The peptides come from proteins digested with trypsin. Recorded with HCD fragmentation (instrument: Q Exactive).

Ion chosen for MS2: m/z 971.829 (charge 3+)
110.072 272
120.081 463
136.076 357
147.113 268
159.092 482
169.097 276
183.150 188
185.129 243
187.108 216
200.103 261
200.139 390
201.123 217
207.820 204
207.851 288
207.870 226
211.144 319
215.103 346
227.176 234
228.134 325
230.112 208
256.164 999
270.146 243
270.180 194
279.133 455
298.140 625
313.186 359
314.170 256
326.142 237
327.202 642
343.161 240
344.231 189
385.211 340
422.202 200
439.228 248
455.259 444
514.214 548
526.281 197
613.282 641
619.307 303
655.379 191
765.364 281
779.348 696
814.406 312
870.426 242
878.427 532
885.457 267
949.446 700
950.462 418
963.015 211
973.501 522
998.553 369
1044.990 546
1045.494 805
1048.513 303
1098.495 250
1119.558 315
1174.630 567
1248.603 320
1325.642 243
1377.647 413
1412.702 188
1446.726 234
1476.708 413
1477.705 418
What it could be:
1. AALAQISGLPAESEVVEEAVAVYNAM[Oxidation]HK (0.99)
Mods: oxidation on M26; Chemical formula: C127H205N33O43S; Monoisotopic mass: 2912.4590 Da; Explained intensity: 50%; Cleavages seen: 14 of 27; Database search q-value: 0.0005; Observed mass: 2912.465 Da; Order not shown by the fragments: A1-L3, I6-S7, G8-L9, P10-V15, Y23-H27
Peak identities: 256.164 is b3; 1045.494 is y19(2+) isotope; 949.446 is y8; 779.348 is y6; 327.202 is b4; 613.282 is internal PAESEV; 298.140 is internal PAE; 514.214 is internal PAESE; 1044.990 is y19(2+); 878.427 is y7; 455.259 is b5; 1477.705 is y13 isotope; 1476.708 is y13; 1377.647 is y12; 313.186 is internal LAQ; 136.076 is immonium Y; 1248.603 is y11; 1119.558 is y10; 1048.513 is y9; 110.072 is immonium H; 147.113 is y1; 885.457 is y8-64; 270.180 is internal VAV; 655.379 is b7; 1412.702 is y27-18(2+)